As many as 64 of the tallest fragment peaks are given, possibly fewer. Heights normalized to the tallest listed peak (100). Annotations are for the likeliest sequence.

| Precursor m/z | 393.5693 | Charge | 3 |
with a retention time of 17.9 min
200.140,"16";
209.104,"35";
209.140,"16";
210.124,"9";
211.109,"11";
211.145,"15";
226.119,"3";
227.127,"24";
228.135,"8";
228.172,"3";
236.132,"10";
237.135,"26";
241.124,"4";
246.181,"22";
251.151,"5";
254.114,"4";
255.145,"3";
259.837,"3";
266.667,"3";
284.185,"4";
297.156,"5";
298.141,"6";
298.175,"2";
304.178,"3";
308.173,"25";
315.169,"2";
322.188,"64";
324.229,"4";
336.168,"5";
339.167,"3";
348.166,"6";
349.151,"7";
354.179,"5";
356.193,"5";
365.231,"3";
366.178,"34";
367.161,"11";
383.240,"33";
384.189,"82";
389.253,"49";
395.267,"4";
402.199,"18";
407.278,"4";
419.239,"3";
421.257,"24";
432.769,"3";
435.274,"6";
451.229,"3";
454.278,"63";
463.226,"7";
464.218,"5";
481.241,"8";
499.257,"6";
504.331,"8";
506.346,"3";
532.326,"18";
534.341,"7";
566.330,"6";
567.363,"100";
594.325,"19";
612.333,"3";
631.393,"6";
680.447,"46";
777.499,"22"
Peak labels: 567.363 is y5, 384.189 is b4-H2O, 322.188 is int. LAH, 454.278 is y4, 389.253 is y7^2, 680.447 is y6, 209.104 is int. AH, 383.240 is y3, 237.135 is int. HV, 308.173 is int. AHV, 421.257 is int. LAHV, 246.181 is y2, 777.499 is y7, 594.325 is b6-H2O, 402.199 is b4, 532.326 is int. PLLAH, 200.140 is a2, 209.140 is int. HV-CO, 211.145 is int. PL, 211.109 is b2-NH3, 210.124 is b2-H2O, 228.135 is b2, 481.241 is b5-H2O, 435.274 is int. LLAH, 631.393 is int. PLLAHV, 499.257 is b5, 298.141 is b3-NH3, 297.156 is b3-H2O, 395.267 is int. PLLA, 324.229 is int. PLL, 284.185 is y5^2, 365.231 is y3-H2O, 228.172 is y2-H2O, 432.769 is y8^2, 612.333 is b6, 315.169 is b3, 298.175 is int. SPL
Match: QVSSPLLAHVK [99%]
Cleavages seen: 8 of 10 | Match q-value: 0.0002 | Protein match: Inter-alpha-trypsin inhibitor heavy chain H4-like isoform X1 (LOC113522488, A0A6J3CFW0) | Location: 587-597 | Taxon: Galleria mellonella | Residues the ladder does not order: Q1-V2, V10-K11

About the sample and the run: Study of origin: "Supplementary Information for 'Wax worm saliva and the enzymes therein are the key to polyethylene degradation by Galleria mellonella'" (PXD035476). Sample species: Galleria mellonella. The protease here was trypsin. Analysis was carried out on Q Exactive HF.